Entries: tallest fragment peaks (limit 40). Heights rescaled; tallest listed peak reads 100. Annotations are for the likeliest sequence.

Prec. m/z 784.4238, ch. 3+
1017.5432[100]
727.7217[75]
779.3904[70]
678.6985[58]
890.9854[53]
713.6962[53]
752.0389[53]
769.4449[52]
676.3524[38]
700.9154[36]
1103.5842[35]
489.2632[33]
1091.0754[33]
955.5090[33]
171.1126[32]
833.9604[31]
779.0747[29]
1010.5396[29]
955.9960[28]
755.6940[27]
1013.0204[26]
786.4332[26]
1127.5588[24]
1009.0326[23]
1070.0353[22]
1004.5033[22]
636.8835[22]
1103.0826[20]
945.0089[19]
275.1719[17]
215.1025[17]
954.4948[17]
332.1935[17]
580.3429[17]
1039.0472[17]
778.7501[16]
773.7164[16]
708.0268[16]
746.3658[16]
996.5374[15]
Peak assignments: 275.1719 y2 +QK, 332.1935 y3 +G, 1017.5432 y19 2+, 678.6985 y19 3+, 1091.0754 y20 2+ +F, 727.7217 y20 3+, 171.1126 b2 +AV, 945.0089 b18 2+, 1010.5396 b19 2+ +M, 1039.0472 b20 2+ +G, 1103.0826 b21 2+ +Q, 1009.0326 y19-NH3 2+, 778.7501 prec-NH3 3+, 1103.5842 b21 2+ iso1
Plausible peptides:
1. AVFPSIVGRPRHQGVMVGMGQK, fairly high
Formula: C103H171N33O26S2
Mass error: -0.8 ppm
Share of listed intensity explained: 38%
Cleavages seen: 6 of 21
Precursor neutral mass: 2350.250 Da
Residues the ladder does not order: A1-V2, P4-G18

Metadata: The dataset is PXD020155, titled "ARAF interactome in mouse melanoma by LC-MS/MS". Sample from Mus musculus. Sample conditions: strain: NRAS-mutated mouse melanoma cells; material: cultured melanoma cells; medium: HAM F-12 with 10% fetal bovine serum; extract: anti-ARAF immunoprecipitation, on-bead tryptic digest. The proteins were cleaved with trypsin. The measurements used Q Exactive HF-X as the mass spectrometer and HCD for fragmentation.